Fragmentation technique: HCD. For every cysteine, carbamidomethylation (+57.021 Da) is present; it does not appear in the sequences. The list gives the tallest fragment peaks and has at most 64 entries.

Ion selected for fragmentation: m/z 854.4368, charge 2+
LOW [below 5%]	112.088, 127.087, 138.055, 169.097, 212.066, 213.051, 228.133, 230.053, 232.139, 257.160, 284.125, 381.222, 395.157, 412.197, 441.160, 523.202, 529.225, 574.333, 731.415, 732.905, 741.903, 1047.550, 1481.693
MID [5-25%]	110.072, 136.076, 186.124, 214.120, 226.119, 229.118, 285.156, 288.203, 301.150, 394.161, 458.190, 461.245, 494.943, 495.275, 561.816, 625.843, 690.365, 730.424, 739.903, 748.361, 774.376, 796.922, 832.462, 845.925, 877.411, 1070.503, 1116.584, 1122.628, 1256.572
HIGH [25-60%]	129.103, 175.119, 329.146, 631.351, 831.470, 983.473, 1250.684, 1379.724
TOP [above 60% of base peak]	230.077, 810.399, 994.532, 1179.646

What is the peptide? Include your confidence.
N[+0.9840]NVEAGKYTVGLGQTR
Estimated confidence: fairly high
Close rivals: NN[+0.9840]VEAGKYTVGLGQTR (very low)
The doubt is over which residue is modified.

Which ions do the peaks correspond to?
m/z 112.088: imm(R-NH3)
m/z 136.076: imm(Y)
m/z 175.119: y1
m/z 186.124: internal GK
m/z 212.066: b2-H2O
m/z 213.051: b2-NH3
m/z 214.120: internal NV
m/z 228.133: internal GLG
m/z 229.118: internal VE
m/z 230.077: b2
m/z 257.160: internal AGK
m/z 301.150: a3
m/z 329.146: b3
m/z 441.160: b4-NH3
m/z 458.190: b4
m/z 461.245: y4
m/z 529.225: b5
m/z 561.816: y10²⁺
m/z 574.333: y5
m/z 625.843: y12²⁺
m/z 631.351: y6
m/z 690.365: y13²⁺
m/z 730.424: y7
m/z 739.903: y14²⁺
m/z 796.922: y15²⁺
m/z 831.470: y8
m/z 845.925: prec-NH3²⁺
m/z 877.411: b8
m/z 994.532: y9
m/z 1122.628: y10
m/z 1179.646: y11
m/z 1250.684: y12
m/z 1379.724: y13

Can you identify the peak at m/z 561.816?
The peak at m/z 561.816 is the ion y10²⁺, which here means the last 10 residues (KYTVGLGQTR), charge 2+.